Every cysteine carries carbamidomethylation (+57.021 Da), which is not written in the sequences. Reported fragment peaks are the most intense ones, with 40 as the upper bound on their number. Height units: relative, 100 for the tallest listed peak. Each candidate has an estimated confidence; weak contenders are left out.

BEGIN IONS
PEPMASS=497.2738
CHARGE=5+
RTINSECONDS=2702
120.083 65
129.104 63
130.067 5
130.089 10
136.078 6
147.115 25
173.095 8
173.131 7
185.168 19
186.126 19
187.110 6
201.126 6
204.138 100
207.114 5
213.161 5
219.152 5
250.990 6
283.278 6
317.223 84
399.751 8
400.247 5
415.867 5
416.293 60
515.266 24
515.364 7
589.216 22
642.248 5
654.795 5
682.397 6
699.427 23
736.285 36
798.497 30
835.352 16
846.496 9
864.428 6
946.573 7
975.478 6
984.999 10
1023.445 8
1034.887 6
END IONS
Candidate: KDRVTVVFSTVFKDDDDVVIGK
ID confidence: very likely, 90%
PTMs: none; Molecular formula: C111H180N28O36; Calculated mass: 2481.3115 Da; Mass error: +8.5 ppm; Protein: Actin-related protein 2/3 complex subunit 2 (ARPC2, O15144); Position in protein: 158-179; Organism: Homo sapiens; Observed mass: 2481.333 Da; Stretches of unproven order: K1-V6, F8-K13
Ions assigned: {"F immonium": 120.083, "y1-H2O": 129.104, "y1-NH3": 130.089, "y1": 147.115, "int. VT-CO": 173.131, "int. VI-CO": 185.168, "y2-H2O": 186.126, "y2-NH3": 187.110, "int. VT": 201.126, "y2": 204.138, "int. VI": 213.161, "y3": 317.223, "b7^2": 399.751, "y4": 416.293, "y5": 515.364, "b6-NH3": 682.397, "b6": 699.427, "b7": 798.497, "y9": 975.478}

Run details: Sample origin: Homo sapiens. The protease used was trypsin. The fragments were produced by HCD.